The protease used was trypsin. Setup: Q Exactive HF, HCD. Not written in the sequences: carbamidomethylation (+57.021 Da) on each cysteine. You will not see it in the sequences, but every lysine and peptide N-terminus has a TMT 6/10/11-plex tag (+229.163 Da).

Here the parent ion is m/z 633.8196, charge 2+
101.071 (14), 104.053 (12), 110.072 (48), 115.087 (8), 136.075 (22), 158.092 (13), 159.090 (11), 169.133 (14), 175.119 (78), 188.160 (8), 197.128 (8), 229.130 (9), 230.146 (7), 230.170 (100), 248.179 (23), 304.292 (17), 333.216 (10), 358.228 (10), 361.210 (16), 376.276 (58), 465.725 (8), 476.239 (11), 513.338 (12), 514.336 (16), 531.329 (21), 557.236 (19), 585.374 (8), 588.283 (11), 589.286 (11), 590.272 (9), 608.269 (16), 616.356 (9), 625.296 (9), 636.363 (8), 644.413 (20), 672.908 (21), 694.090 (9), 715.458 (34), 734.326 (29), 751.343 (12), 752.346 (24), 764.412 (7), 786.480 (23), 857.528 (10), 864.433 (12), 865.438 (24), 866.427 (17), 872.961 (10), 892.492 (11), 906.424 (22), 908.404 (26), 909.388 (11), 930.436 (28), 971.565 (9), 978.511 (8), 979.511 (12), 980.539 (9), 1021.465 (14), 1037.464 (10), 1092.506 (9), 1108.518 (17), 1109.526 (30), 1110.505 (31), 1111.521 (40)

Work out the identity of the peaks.
175.119 y1 +R; 906.424 y7; 361.210 b1 +M; 608.269 b3 +SC; 908.404 b5 +WN; 1021.465 b6 +L; 1092.506 b7 +A; 158.092 y1-NH3; 229.130 y2-NH3; 590.272 b3-H2O; 333.216 a1; 625.296 precursor-NH3++; 104.053 immonium M; 159.090 immonium W; 230.170 whole tag

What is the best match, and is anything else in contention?
MSCWNLAR
ID confidence: 90%
Apparently also in the isolation window: TSILAAANPVSGHYDR, 3+, precursor 634.34. Ions: 531.329 b3; 644.413 b4; 715.458 b5; 857.528 b7; 930.436 y8; 971.565 b8